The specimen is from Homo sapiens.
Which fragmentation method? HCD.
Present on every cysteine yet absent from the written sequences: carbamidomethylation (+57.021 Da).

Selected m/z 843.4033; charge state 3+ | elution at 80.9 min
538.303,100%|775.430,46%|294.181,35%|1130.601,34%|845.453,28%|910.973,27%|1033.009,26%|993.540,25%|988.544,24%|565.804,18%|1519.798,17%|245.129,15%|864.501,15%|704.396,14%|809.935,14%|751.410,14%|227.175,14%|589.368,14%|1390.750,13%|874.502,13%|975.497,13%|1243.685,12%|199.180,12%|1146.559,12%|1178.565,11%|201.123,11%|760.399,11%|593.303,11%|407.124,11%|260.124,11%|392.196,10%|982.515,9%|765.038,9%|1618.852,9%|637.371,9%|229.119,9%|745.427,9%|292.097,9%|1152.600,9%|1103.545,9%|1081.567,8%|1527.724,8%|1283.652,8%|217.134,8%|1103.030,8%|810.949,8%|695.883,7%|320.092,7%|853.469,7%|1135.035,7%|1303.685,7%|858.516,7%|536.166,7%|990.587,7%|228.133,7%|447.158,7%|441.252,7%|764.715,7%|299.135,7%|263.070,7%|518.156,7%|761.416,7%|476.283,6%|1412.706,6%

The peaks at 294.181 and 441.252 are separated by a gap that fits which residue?
Observed difference: 147.071. Matching residue: phenylalanine (F). Residue mass: 147.068.

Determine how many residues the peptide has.
Residues: 22.

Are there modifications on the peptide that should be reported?
Yes: oxidation on M5.

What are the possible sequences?
#1 TASGM(ox)DEMAVEFLHELNVPFFK: high, 99%

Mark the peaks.
* 538.30 = y4+
* 294.18 = y2+
* 1130.60 = y9+
* 845.45 = y14++
* 910.97 = y15++
* 1033.01 = y17++
* 993.54 = y8+
* 565.80 = y9++
* 1519.80 = y12+
* 245.13 = int(PF)
* 864.50 = y7+
* 809.94 = y13++
* 751.41 = y6+
* 1390.75 = y11+
* 975.50 = y16++
* 1243.69 = y10+
* 201.12 = int(VE-CO)
* 760.40 = y12++
* 407.12 = int(SGM(ox)D)
* 260.12 = b3+
* 392.20 = int(PFF)
* 1618.85 = y13+
* 637.37 = y5+
* 229.12 = int(VE)
* 292.10 = int(SGM(ox))
* 217.13 = int(PF-CO)
* 695.88 = y11++
* 320.09 = int(GM(ox)D)
* 1135.04 = y19++
* 228.13 = int(LN)
* 447.16 = int(DEMA)
* 441.25 = y3+
* 299.14 = b4-H2O+
* 263.07 = int(M(ox)D)